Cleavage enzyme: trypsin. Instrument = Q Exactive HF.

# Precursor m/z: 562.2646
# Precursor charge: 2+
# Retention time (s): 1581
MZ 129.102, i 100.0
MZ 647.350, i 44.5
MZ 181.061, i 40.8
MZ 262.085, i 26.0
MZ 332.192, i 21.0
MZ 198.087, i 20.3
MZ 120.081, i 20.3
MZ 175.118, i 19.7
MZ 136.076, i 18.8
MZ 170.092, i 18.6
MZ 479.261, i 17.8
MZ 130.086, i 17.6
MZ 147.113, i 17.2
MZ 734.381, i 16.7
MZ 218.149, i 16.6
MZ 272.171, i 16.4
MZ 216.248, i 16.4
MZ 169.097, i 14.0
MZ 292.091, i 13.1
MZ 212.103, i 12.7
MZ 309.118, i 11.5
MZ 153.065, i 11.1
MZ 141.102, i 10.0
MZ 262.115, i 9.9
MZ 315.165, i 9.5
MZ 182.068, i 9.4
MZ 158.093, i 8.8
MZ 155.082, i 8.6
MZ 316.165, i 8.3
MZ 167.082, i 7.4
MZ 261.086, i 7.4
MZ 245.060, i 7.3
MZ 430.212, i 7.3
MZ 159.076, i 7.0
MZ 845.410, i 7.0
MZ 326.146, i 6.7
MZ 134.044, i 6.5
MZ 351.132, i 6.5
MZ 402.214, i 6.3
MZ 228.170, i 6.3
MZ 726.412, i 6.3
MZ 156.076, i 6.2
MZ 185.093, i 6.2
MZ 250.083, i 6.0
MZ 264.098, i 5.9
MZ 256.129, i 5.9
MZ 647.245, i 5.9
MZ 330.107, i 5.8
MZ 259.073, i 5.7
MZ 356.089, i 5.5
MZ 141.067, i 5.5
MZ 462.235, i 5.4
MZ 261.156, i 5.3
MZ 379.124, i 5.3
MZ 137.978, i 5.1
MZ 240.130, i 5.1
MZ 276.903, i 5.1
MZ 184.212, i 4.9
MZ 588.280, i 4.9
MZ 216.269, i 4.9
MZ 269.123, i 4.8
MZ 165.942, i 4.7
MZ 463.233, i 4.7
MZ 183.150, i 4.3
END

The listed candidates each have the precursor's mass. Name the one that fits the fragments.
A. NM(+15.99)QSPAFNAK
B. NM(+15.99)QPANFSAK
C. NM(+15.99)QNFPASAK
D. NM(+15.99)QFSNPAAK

NM(+15.99)QSPAFNAK, labeled A. The b and y ions that match come to 7 for A, 4 for B, 4 for C and 4 for D.

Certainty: firm
Fragment ions:
F immonium: 120.08
y1-H2O: 129.10
y1-NH3: 130.09
y1: 147.11
b2-CH4SO: 198.09
y2: 218.15
b2-NH3: 245.06
internal SPA: 256.13
b2: 262.09
y3-NH3: 315.17
internal PAF: 316.17
b3-CH4SO: 326.15
y3: 332.19
y4-NH3: 462.24
y4: 479.26
y6: 647.35
y7: 734.38
y8-NH3: 845.41